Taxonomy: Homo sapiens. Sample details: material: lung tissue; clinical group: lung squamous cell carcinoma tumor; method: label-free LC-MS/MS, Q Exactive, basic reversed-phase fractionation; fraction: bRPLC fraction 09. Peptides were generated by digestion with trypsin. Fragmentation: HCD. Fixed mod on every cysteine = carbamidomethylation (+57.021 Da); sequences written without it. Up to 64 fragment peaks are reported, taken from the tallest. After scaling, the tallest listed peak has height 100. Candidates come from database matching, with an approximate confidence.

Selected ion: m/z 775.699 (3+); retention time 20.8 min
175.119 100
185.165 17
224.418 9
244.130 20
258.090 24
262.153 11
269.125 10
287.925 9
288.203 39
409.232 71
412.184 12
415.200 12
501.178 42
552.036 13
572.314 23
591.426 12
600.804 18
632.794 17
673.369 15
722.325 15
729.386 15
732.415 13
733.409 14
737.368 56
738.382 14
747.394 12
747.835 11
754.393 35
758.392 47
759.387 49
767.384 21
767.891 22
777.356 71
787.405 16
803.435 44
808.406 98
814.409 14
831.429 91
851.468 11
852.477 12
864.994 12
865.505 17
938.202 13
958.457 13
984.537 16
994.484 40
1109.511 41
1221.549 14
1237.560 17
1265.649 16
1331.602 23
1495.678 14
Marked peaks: y(1) at 175.12 | PC internal at 258.09 | y(3) at 409.23 | PCQD internal at 501.18 | b(5) at 572.31 | b(6) at 673.37 | y(6) at 737.37 | y(12)^2 at 747.84 | a(8) at 803.44 | y(7) at 808.41 | b(8)-17 at 814.41 | b(8) at 831.43 | y(8) at 994.48 | y(9) at 1109.51 | y(10) at 1237.56 | b(12) at 1331.60
Hits: {"[Carbamyl]-RATTVTGTPCQDWAAQEPHR": 0.99}
Chemical formula: C96H149N33O33S | From protein: Plasminogen (PLG, P00747) | Precursor neutral mass: 2324.075 Da